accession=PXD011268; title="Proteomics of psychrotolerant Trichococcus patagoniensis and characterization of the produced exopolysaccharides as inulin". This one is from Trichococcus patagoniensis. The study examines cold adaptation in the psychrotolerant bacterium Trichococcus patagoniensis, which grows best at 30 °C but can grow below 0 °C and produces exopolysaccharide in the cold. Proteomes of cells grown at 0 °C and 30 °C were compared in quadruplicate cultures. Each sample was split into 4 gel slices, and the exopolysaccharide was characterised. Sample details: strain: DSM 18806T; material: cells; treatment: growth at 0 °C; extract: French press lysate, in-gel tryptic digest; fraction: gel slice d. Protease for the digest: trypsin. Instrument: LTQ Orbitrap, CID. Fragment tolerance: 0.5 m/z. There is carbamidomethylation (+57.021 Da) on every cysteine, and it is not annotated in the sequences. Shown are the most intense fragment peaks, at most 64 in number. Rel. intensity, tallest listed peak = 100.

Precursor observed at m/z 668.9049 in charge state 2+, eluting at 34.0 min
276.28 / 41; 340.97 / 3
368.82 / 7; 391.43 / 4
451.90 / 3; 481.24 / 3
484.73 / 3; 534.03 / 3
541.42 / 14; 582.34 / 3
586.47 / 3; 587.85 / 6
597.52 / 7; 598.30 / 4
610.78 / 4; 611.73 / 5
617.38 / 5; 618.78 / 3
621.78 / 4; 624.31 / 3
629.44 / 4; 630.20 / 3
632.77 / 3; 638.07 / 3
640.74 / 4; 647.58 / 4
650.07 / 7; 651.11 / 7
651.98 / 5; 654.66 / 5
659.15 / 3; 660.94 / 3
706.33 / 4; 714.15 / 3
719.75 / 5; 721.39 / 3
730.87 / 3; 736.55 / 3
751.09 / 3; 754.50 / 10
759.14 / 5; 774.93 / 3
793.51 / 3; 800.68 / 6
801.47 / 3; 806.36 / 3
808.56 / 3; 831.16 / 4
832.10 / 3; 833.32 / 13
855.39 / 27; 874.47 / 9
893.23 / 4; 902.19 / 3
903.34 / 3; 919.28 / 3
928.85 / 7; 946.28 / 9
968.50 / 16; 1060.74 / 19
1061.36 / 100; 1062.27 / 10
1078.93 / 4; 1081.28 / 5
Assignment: AAIIITHIIDTR
Chance of being right: 99%
Chemical formula: C60H105N17O17 | Theoretical neutral mass: 1335.7874 Da | Bonds covered: 8 of 11 | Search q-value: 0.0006 | Source protein: Nucleotide-binding universal stress UspA family protein (C8U37_101166, A0A2T5IR85) | Organism: Trichococcus patagoniensis | Measured neutral mass: 1335.795 Da | Order taken from the database: A1-I3, T11-R12
Fragment ions:
y(2): 276.28
y(5): 617.38
y(6): 754.50
y(7): 855.39
y(8): 968.50
y(9)++: 541.42
b(8): 833.32
b(9): 946.28
b(10): 1061.36
b(10) isotope: 1062.27